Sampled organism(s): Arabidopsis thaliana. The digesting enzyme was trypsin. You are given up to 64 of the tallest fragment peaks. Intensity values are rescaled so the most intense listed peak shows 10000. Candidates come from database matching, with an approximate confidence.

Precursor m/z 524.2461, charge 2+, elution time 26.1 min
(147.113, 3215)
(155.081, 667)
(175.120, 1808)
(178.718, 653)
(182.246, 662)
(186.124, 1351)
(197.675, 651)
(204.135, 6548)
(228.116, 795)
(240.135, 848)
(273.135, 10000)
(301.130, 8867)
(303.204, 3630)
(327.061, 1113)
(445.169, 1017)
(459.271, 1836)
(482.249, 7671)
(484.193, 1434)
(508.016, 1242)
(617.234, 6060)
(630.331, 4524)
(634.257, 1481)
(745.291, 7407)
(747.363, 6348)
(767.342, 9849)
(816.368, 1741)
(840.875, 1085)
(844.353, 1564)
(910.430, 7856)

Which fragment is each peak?
y1 147.113, y2-H2O 186.124, y2 204.135, a2 273.135, b2 301.130, y3 303.204, NSDQ internal 445.169, b4-H2O 484.193, b5 617.234, b6 745.291, y7 747.363, a7 816.368, b7 844.353, y8 910.430

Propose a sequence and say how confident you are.
* HYNSDQVGK: near certain

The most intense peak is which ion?
m/z 273.135 is due to a2, that is, the first 2 residues (HY), charge 1+, minus CO.

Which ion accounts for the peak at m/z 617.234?
The ion at m/z 617.234 is b5, corresponding to the first 5 residues (HYNSD), charge 1+.

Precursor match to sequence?
The theoretical value, m/z 524.2463, yields a relative error of -0.5 ppm.

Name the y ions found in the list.
y1, y2, y3, y7 and y8.